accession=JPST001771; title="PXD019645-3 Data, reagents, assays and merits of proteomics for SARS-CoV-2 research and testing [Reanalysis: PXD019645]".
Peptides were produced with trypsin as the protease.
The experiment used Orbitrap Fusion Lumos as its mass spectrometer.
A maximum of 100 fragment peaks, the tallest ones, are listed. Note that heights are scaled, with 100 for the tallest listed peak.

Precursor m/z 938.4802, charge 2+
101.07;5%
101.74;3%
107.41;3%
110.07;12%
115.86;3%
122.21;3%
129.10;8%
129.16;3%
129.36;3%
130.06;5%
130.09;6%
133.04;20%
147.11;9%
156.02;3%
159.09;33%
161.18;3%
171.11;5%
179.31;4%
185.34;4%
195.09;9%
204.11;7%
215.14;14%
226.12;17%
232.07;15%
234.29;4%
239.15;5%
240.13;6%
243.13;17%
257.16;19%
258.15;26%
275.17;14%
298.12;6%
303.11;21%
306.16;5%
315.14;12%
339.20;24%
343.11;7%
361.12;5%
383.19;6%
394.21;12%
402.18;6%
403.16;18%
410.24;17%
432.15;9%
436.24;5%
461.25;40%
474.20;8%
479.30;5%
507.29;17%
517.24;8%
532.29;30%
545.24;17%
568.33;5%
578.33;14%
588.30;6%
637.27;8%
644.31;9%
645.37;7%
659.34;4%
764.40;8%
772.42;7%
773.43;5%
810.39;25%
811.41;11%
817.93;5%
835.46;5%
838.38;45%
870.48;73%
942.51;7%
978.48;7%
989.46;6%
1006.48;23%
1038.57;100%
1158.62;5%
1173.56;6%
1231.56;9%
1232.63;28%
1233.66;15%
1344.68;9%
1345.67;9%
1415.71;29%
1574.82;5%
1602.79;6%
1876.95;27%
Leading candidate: LEC[Carbamidomethyl]AAVGHPAPQIAWQK, 0.99
Mods: carbamidomethylation on C3
Elemental formula: C84H130N24O23S
Mass error: -0.2 ppm
Backbone bonds with an ion: 13 of 16
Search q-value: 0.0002
Residues the ladder does not order: L1-E2, G7-H8, P9-A10
Identified fragments: 147.11 y(1) +K; 275.17 y(2) +Q; 461.25 y(3) +W; 532.29 y(4) +A; 645.37 y(5) +I; 773.43 y(6) +Q; 870.48 y(7) +P; 1038.57 y(9) +PA; 243.13 b(2) +LE; 403.16 b(3) +C[Carbamidomethyl]; 474.20 b(4) +A; 545.24 b(5) +A; 644.31 b(6) +V; 838.38 b(8) +GH; 1006.48 b(10) +PA; 1344.68 b(13) +PQI; 1415.71 b(14) +A; 129.10 y(1)-H2O; 130.09 y(1)-NH3; 257.16 y(2)-H2O; 258.15 y(2)-NH3; 215.14 a(2); 517.24 a(5); 810.39 a(8); 978.48 a(10); 171.11 internal-AV; 195.09 internal-GH; 226.12 internal-PQ; 232.07 internal-C[Carbamidomethyl]A; 303.11 internal-C[Carbamidomethyl]AA; 306.16 internal-HPA; 315.14 internal-WQ; 339.20 internal-PQI; 343.11 internal-EC[Carbamidomethyl]A-H2O; 361.12 internal-EC[Carbamidomethyl]A; 394.21 internal-PAPQ; 402.18 internal-C[Carbamidomethyl]AAV; 410.24 internal-APQI; 432.15 internal-EC[Carbamidomethyl]AA; 507.29 internal-PAPQI; 578.33 internal-PAPQIA; 101.07 imm Q; 110.07 imm H; 133.04 imm C(cam); 159.09 imm W